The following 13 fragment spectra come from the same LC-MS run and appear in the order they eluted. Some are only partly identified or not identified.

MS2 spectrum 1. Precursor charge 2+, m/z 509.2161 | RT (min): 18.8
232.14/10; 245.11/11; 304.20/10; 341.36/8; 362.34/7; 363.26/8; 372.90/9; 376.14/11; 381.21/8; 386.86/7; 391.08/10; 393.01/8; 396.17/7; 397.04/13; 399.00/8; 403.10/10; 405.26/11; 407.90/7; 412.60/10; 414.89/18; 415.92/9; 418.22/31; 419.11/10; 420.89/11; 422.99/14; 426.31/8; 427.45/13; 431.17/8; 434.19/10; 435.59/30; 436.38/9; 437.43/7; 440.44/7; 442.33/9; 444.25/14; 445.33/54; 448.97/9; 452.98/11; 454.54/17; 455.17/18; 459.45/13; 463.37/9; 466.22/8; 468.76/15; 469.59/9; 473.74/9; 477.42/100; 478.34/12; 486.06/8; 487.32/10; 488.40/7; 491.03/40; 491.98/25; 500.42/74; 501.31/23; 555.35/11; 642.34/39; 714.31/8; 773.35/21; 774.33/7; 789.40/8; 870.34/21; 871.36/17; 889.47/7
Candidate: M(ox)PMSHGEGR - 0.80
Fragment ions: 500.42 parent-H2O++, 642.34 y6, 418.22 y4, 435.59 y8++, 870.34 y8, 773.35 y7, 555.35 y5, 376.14 b3, 245.11 b2, 419.11 y4 isotope, 232.14 y2, 774.33 y7 isotope

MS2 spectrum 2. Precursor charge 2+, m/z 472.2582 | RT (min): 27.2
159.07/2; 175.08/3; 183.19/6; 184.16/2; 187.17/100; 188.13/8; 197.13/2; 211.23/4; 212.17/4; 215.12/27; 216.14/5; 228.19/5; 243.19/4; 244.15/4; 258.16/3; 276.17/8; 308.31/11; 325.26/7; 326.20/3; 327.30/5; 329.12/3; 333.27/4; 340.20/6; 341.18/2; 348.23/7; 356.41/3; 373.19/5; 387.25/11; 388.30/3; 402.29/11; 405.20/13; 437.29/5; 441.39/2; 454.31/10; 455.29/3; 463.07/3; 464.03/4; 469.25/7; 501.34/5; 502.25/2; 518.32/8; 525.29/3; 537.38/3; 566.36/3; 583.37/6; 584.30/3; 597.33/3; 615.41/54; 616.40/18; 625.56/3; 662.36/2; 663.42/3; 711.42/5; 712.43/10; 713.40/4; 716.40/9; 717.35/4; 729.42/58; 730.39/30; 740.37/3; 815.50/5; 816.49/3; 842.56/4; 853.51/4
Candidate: TLNPIEEK - 0.95
Formula: C41H70N10O15
Theoretical neutral mass: 942.5022 Da
Cleavages seen: 6 of 7
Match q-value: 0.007
Fragment ions: 187.17 a2, 729.42 y6, 615.41 y5, 730.39 y6 isotope, 215.12 b2, 616.40 y5 isotope, 405.20 y3, 387.25 y3-H2O, 308.31 y5++, 712.43 y6-NH3, 518.32 y4, 276.17 y2, 711.42 y6-H2O, 713.40 y6-NH3 isotope, 842.56 y7, 258.16 y2-H2O, 597.33 y5-H2O, 329.12 b3, 388.30 y3-H2O isotope, 197.13 b2-H2O

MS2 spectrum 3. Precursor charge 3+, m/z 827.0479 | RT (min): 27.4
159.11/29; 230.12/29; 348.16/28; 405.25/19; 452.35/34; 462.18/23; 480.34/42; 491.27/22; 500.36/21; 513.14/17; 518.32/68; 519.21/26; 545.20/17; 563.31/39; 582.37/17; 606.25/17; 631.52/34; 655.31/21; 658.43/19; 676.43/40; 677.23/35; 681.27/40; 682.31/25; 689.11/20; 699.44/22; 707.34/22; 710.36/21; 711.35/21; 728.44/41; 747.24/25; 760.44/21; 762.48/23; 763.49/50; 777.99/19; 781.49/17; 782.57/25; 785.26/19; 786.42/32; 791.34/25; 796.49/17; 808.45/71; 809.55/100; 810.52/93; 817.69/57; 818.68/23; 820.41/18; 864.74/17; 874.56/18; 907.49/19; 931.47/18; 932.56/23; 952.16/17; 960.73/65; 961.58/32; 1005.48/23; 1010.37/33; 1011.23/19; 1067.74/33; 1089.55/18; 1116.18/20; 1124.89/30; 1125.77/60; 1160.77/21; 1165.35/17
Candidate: unknown

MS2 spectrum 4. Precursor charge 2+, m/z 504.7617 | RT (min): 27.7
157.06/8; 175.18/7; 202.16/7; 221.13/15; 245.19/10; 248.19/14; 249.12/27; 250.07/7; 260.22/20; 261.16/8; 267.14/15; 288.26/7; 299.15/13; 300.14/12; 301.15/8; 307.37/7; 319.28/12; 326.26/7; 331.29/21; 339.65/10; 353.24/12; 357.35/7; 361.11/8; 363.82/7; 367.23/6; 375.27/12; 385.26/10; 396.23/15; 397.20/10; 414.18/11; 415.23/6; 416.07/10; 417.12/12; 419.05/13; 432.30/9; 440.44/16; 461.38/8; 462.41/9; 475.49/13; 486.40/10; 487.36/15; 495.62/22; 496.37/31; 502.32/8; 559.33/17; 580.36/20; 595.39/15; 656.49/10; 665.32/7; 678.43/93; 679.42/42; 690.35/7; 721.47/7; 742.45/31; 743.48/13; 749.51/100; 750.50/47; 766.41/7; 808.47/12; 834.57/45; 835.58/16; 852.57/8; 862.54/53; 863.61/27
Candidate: EHFYLATK - 0.99
Formula: C48H69N11O13
Theoretical neutral mass: 1007.5076 Da
Cleavages seen: 7 of 7
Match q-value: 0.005
Fragment ions: 862.54 b7, 742.45 y6, 249.12 b2-H2O, 863.61 b7 isotope, 559.33 b4-H2O, 440.44 y7++, 267.14 b2, 595.39 y5, 396.23 b3-H2O, 248.19 y2, 743.48 y6 isotope, 319.28 y3, 414.18 b3, 432.30 y4, 690.35 b5

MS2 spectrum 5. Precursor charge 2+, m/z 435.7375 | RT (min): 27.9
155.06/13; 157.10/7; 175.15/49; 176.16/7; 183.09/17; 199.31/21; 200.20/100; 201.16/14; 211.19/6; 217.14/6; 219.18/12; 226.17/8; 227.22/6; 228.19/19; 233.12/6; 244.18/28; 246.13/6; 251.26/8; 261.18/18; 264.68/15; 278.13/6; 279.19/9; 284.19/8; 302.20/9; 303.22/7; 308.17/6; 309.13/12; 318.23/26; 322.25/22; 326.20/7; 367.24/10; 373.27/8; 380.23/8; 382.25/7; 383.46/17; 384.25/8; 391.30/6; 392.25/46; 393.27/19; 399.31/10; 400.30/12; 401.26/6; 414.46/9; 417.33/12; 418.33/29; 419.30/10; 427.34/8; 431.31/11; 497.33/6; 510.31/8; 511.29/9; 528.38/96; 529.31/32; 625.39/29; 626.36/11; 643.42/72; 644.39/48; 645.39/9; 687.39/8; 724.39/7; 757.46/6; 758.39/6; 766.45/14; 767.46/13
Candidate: NIDPLGNK - 0.95
Formula: C37H63N11O13
Theoretical neutral mass: 869.4607 Da
Cleavages seen: 6 of 7
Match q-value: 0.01
Fragment ions: 200.20 a2, 528.38 y5, 643.42 y6, 529.31 y5 isotope, 625.39 y6-H2O, 244.18 y2-NH3, 318.23 y3, 322.25 y6++, 228.19 b2, 261.18 y2, 264.68 y5++, 431.31 y4, 511.29 y5-NH3, 326.20 b3-NH3, 724.39 b7, 211.19 b2-NH3

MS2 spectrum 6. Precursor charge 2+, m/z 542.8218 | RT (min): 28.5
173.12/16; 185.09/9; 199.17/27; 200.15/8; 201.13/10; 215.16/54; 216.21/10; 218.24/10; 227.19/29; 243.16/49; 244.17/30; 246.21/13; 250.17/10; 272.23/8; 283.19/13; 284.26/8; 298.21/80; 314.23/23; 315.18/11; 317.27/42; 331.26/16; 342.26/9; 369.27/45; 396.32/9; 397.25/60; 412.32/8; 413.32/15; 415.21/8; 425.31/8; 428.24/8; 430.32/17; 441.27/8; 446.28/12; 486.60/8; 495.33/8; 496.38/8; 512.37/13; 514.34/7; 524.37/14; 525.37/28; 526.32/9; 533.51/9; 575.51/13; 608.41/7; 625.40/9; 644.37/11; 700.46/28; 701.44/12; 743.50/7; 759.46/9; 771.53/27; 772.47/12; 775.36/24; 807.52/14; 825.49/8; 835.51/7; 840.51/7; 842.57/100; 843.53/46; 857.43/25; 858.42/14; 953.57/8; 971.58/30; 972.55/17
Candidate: IEAAGNVVIAK - 0.95
Formula: C48H85N13O15
Theoretical neutral mass: 1083.6288 Da
Cleavages seen: 7 of 10
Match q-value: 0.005
Fragment ions: 842.57 y9, 215.16 a2, 243.16 b2, 843.53 y9 isotope, 971.58 y10, 700.46 y7, 771.53 y8, 314.23 b3, 972.55 y10 isotope, 430.32 y4, 331.26 y3, 413.32 y4-NH3, 512.37 y5-NH3, 701.44 y7 isotope, 772.47 y8 isotope, 201.13 y2-NH3, 218.24 y2, 486.60 y10++, 953.57 y10-H2O, 412.32 y4-H2O, 825.49 y9-NH3

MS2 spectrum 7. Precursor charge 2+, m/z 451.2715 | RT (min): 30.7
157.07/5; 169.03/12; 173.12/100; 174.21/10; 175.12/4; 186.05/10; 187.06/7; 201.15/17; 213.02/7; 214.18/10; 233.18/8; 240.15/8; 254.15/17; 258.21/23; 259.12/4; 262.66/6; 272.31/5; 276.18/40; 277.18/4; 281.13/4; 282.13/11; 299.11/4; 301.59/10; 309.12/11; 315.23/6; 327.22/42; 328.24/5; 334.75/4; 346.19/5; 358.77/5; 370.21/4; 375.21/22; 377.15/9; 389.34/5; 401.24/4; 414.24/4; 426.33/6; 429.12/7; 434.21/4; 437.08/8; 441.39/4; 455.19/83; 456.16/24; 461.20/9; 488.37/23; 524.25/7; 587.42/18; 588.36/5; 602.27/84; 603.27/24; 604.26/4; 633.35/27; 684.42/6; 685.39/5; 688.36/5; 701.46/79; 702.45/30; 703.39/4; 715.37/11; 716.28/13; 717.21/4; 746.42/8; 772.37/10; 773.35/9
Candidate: SLNVLVEK - 0.85
Formula: C40H72N10O13
Theoretical neutral mass: 900.5280 Da
Cleavages seen: 5 of 7
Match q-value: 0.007
Fragment ions: 173.12 a2, 701.46 y6, 276.18 y2, 702.45 y6 isotope, 258.21 y2-H2O, 488.37 y4, 375.21 y3, 587.42 y5, 201.15 b2, 315.23 b3, 684.42 y6-NH3, 588.36 y5 isotope, 414.24 b4

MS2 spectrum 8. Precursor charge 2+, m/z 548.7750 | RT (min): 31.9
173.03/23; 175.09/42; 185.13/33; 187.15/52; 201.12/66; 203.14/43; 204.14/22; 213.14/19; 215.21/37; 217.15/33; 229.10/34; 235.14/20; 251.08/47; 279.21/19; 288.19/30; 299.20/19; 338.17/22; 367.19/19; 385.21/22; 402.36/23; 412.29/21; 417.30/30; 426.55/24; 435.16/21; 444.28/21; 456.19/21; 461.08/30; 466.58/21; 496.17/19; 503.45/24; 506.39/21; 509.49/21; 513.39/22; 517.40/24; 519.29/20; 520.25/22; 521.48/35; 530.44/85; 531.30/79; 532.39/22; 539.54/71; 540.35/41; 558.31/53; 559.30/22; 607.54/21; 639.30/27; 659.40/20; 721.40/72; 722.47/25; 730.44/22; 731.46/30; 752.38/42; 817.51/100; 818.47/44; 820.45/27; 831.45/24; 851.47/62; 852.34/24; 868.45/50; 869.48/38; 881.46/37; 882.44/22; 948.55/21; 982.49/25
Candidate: DLFYNTPAR - 0.75
Fragment ions: 721.40 y6, 539.54 parent-H2O++, 201.12 a2, 851.47 b7, 558.31 y5, 868.45 y7, 175.09 y1, 229.10 b2, 722.47 y6 isotope, 852.34 b7 isotope, 559.30 y5 isotope, 444.28 y4

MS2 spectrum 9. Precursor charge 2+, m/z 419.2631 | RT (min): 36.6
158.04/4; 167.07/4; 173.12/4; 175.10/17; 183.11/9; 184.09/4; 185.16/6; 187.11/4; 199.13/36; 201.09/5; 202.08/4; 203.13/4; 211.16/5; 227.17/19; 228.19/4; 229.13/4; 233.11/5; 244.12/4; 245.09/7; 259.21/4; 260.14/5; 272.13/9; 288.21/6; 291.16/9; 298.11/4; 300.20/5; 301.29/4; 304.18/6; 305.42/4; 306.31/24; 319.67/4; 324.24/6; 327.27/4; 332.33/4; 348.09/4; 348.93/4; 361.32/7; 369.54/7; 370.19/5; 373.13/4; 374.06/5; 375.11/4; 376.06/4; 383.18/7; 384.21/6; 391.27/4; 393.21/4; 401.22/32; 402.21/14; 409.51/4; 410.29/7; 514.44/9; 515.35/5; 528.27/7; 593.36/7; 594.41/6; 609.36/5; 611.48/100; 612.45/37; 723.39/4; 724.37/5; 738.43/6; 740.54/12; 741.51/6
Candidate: LLPIEPR - 0.45 or LLPLEPR - 0.45
The I/L forms fit the peaks equally well.
Fragment ions (first sequence): 611.48 y5, 612.45 y5 isotope, 199.13 a2, 401.22 y3, 306.31 b3-H2O or y5++, 227.17 b2, 175.10 y1, 514.44 y4, 272.13 y2, 383.18 y3-H2O, 593.36 y5-H2O, 324.24 b3, 724.37 y6

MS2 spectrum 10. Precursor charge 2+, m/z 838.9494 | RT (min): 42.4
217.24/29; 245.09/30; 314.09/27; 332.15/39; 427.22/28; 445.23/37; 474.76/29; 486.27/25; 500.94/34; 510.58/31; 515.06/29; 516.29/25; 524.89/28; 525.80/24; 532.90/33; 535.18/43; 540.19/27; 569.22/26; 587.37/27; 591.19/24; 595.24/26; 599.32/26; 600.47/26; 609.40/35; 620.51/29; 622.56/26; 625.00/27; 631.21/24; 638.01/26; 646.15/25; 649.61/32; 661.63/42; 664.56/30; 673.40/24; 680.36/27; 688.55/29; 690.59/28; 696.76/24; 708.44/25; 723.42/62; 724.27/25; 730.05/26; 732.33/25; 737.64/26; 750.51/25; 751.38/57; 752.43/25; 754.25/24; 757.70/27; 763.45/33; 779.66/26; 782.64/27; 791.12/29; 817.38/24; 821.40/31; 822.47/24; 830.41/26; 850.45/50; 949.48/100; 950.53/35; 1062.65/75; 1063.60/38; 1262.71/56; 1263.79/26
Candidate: GLPFSIIVVSEGAMEK - 0.95
Formula: C76H125N17O23S
Theoretical neutral mass: 1675.8855 Da
Cleavages seen: 6 of 15
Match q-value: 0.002
Fragment ions: 949.48 y9, 1062.65 y10, 751.38 y7, 1262.71 y12, 850.45 y8, 535.18 y5, 1063.60 y10 isotope, 950.53 y9 isotope, 587.37 a6, 1263.79 y12 isotope, 752.43 y7 isotope

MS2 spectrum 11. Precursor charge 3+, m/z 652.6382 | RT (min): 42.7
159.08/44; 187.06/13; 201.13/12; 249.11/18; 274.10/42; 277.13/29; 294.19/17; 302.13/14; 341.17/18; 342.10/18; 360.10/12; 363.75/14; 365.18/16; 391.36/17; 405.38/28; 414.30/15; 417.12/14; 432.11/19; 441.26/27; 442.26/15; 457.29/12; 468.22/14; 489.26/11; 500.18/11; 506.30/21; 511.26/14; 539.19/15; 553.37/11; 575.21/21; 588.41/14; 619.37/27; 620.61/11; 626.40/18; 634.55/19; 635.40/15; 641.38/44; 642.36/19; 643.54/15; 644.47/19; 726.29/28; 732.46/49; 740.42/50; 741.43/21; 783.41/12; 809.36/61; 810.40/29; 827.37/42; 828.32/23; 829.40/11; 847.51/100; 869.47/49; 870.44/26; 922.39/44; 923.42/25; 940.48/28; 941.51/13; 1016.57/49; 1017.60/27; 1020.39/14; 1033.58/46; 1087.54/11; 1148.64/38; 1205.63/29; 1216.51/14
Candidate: NDHTEETLFEVAEFFK - 0.99
Formula: C89H126N20O30
Theoretical neutral mass: 1954.8949 Da
Cleavages seen: 9 of 15
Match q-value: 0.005
Fragment ions: 809.36 b7-H2O, 740.42 y6, 869.47 y7, 1016.57 y8, 922.39 b8-H2O, 641.38 y5, 827.37 b7, 810.40 b7-H2O isotope, 940.48 b8, 726.29 b6, 1017.60 y8 isotope, 441.26 y3, 870.44 y7 isotope, 923.42 b8-H2O isotope, 828.32 b7 isotope, 741.43 y6 isotope, 642.36 y5 isotope, 294.19 y2, 414.30 b7++, 468.22 b4, 363.75 b6++, 1216.51 b10, 941.51 b8 isotope, 1087.54 b9

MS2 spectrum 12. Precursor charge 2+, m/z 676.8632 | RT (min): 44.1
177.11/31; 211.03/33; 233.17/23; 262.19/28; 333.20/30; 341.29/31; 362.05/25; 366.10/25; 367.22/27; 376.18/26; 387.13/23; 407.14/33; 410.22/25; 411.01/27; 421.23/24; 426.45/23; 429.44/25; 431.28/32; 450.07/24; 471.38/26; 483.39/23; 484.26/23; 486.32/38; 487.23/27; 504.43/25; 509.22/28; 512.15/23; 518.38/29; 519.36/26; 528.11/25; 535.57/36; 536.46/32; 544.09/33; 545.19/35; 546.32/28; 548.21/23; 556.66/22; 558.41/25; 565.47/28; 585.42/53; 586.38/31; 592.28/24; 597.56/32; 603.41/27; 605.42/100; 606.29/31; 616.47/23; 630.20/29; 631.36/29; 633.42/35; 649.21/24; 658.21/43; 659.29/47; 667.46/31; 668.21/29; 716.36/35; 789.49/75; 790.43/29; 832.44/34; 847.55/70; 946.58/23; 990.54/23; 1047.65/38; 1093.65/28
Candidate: no peptide assigned

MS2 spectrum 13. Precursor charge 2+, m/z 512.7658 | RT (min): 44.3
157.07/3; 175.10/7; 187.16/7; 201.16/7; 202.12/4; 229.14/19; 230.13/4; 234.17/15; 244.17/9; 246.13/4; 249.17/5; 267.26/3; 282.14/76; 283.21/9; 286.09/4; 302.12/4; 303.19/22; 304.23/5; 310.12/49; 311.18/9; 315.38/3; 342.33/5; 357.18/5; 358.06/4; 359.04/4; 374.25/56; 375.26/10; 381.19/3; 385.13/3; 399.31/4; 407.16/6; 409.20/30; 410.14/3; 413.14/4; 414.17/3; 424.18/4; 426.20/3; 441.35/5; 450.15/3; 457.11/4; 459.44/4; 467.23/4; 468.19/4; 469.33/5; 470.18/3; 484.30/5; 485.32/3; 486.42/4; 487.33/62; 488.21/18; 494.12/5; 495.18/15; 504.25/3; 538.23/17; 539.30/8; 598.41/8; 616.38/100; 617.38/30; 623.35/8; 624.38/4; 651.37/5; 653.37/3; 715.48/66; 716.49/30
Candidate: RDHELAQR - 0.60
Fragment ions: 616.38 y5, 487.33 y4, 374.25 y3, 617.38 y5 isotope, 409.20 b3, 303.19 y2, 488.21 y4 isotope, 538.23 b4, 375.26 y3 isotope, 244.17 a2, 598.41 y5-H2O, 623.35 a5, 539.30 b4 isotope, 175.10 y1, 357.18 y3-NH3, 651.37 b5, 381.19 a3, 410.14 b3 isotope, 157.07 y1-H2O

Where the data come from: Recorded for this sample: organism: enrichment culture (Acetobacterium wieringae and Comamonas sp.); material: cells; medium: H2/bicarbonate minimal medium; treatment: isoprene; time: 10 days. Digestion: trypsin. Instrument: Orbitrap Fusion Lumos, HCD. Fragment masses are of low resolution, good to about 0.5 m/z.